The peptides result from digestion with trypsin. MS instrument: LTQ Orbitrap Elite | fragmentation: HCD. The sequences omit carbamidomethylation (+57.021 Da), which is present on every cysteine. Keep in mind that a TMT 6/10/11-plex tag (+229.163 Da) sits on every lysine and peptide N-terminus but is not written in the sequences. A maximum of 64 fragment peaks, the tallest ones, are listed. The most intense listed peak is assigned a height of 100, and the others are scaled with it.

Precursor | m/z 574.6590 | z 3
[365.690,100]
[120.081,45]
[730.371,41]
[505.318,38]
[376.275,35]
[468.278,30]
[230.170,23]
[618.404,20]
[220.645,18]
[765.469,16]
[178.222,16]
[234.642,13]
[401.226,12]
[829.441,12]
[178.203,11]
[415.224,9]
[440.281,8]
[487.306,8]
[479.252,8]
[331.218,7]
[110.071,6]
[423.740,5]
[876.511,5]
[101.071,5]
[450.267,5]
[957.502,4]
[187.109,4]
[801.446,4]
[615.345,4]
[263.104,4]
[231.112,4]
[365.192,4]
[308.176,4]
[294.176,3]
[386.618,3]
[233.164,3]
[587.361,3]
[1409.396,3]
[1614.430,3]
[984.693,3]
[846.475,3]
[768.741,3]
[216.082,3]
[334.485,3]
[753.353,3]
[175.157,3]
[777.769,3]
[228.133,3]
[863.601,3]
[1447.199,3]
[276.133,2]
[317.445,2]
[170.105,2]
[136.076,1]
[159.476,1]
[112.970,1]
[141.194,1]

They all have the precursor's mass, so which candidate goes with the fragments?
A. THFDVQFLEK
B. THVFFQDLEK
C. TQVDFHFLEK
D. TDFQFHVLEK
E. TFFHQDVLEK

Option: A; peptide: THFDVQFLEK. For the b and y ions, the match counts are 15 for A, 6 for B, 7 for C, 4 for D and 4 for E.

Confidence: confident, 99%
Marked peaks: imm(Q) = 101.071 | imm(H) = 110.071 | imm(F) = 120.081 | int. VQ = 228.133 | tag ion = 230.170 | b2 2+ = 234.642 | int. FD = 263.104 | int. QF = 276.133 | b3 2+ = 308.176 | b1 = 331.218 | b4 2+ = 365.690 | y1 = 376.275 | b5 2+ = 415.224 | a2 = 440.281 | b2-H2O = 450.267 | b2 = 468.278 | b6 2+ = 479.252 | y2-H2O = 487.306 | y2 = 505.318 | b3 = 615.345 | y3 = 618.404 | b4 = 730.371 | y4 = 765.469 | a5 = 801.446 | b5 = 829.441 | y5-NH3 = 876.511 | b6 = 957.502